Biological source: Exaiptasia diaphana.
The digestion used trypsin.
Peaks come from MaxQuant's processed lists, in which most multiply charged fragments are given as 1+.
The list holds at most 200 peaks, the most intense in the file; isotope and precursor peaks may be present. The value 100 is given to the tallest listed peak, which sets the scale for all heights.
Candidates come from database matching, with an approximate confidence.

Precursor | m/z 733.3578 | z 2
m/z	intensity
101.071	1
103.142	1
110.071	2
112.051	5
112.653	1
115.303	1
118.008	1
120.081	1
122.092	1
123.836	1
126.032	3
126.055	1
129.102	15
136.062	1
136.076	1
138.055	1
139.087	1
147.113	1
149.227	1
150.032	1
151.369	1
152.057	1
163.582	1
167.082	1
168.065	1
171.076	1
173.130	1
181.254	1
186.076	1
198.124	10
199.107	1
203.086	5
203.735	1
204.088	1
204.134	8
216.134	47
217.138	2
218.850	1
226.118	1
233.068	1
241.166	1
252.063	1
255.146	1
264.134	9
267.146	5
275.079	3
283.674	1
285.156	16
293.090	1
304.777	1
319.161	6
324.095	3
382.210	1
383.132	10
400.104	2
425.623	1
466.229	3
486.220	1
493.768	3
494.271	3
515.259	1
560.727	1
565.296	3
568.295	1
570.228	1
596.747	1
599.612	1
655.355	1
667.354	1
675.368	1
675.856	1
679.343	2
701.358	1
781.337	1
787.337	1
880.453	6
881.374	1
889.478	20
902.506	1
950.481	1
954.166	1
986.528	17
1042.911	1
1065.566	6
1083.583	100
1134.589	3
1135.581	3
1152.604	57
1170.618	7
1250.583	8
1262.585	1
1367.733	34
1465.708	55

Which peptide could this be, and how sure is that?
SKS[Phospho]PPPINVFDGK
Match confidence: 99%

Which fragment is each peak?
[(120.081, "immonium F"), (129.102, "y1-18"), (147.113, "y1"), (198.124, "b2-18"), (199.107, "b2-17"), (204.134, "y2"), (216.134, "b2"), (217.138, "b2 isotope"), (285.156, "b3-98"), (319.161, "y3"), (382.210, "b4-98"), (383.132, "b3"), (466.229, "y4"), (493.768, "y9^2+"), (494.271, "y9^2+ isotope"), (565.296, "y5"), (679.343, "y6"), (889.478, "y8"), (902.506, "b9-98"), (986.528, "y9"), (1065.566, "y10-18"), (1083.583, "y10"), (1152.604, "y11-98"), (1250.583, "y11"), (1262.585, "b11"), (1465.708, "prec")]

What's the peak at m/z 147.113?
The signal at m/z 147.113 corresponds to y1, namely the last residue (K), charge 1+.

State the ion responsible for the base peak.
The peak at m/z 1083.583 comes from y10, that is, the last 10 residues (PPPINVFDGK), charge 1+.